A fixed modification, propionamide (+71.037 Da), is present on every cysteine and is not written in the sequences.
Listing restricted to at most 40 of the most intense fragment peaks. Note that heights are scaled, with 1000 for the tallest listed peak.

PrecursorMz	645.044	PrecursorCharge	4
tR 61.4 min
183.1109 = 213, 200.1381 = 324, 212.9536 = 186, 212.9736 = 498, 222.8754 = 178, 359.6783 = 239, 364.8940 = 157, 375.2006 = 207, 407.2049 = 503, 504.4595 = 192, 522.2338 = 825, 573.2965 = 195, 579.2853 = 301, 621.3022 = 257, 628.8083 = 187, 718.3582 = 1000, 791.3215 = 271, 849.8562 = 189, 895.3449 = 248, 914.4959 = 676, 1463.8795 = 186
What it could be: {"EMAPHM(ox)AEWDQKELFPVDTMR": "unlikely, 35%", "EM(ox)APHMAEWDQKELFPVDTMR": "unlikely, 25%"}
Matched peaks, assuming the first: 359.6783 [y6 2+], 407.2049 [y3], 522.2338 [y4], 621.3022 [y5], 718.3582 [y6], 791.3215 [b13-H2O 2+], 895.3449 [b8-H2O]

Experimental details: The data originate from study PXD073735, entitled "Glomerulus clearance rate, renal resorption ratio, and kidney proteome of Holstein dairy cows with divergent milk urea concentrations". Species sampled: Bos taurus. Experimental condition: strain: German Holstein; material: kidney cortex and medulla; medium: total mixed ration, 15% crude protein. For digestion, trypsin was used. The peptides were measured on Q Exactive HF.